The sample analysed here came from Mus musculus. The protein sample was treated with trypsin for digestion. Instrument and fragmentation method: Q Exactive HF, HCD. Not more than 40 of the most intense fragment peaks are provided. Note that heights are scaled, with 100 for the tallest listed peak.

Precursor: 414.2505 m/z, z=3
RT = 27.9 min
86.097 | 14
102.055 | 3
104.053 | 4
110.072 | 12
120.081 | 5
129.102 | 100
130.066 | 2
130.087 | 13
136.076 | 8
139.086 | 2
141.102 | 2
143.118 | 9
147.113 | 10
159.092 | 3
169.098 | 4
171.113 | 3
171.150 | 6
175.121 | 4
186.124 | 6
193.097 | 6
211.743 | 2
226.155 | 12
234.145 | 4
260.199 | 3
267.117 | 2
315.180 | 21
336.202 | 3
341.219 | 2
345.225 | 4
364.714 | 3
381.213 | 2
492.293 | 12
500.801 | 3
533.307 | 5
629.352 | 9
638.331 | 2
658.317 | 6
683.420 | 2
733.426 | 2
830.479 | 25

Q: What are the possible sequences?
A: GKPKPSISWLK [secure]

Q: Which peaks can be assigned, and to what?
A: 86.097: immonium L/I | 129.102: y(1)-H2O | 130.087: y(1)-NH3 | 147.113: y(1) | 159.092: immonium W | 169.098: b(2)-NH3 | 186.124: b(2) | 260.199: y(2) | 533.307: y(4) | 733.426: y(6) | 830.479: y(7)

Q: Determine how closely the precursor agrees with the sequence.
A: With a calculated m/z of 414.2519, the error comes to -3.4 ppm.